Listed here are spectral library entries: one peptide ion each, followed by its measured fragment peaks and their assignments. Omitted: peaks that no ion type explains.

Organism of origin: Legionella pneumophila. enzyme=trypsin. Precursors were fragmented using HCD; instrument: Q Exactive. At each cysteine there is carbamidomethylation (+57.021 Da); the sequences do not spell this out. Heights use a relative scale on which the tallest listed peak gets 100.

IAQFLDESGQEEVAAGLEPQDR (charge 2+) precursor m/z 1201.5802
```
101.071 : 13 imm Q,
120.081 : 4 imm F,
157.134 : 3 a(2),
175.119 : 18 y(1),
185.128 : 8 b(2),
200.103 : 5 AQ internal,
233.165 : 3 FL-CO internal,
245.077 : 3 DE internal,
248.139 : 3 QF-CO internal,
261.159 : 6 FL internal,
276.134 : 4 QF internal,
290.146 : 5 y(2),
313.187 : 24 b(3),
347.171 : 7 AQF internal,
358.161 : 6 LDE internal,
376.186 : 3 FLD internal,
389.218 : 3 QFL internal,
432.260 : 6 a(4),
460.255 : 14 b(4),
498.231 : 3 y(4)-NH3,
504.244 : 3 QFLD internal,
515.257 : 100 y(4),
545.345 : 4 a(5),
573.339 : 6 b(5),
626.289 : 3 y(5)-H2O,
644.300 : 27 y(5),
688.365 : 4 b(6),
757.384 : 6 y(6),
814.405 : 37 y(7),
817.409 : 4 b(7),
885.443 : 26 y(8),
904.441 : 2 b(8),
956.479 : 33 y(9),
1055.547 : 10 y(10),
1184.590 : 7 y(11),
1185.594 : 8 y(11) M+1,
1313.634 : 7 y(12),
1314.636 : 10 y(12) M+1,
1498.714 : 7 y(14),
1499.716 : 13 y(14) M+1,
1585.745 : 7 y(15),
1586.747 : 13 y(15) M+1,
1714.788 : 2 y(16),
1829.815 : 3 y(17)
```
Estimated probability: 99%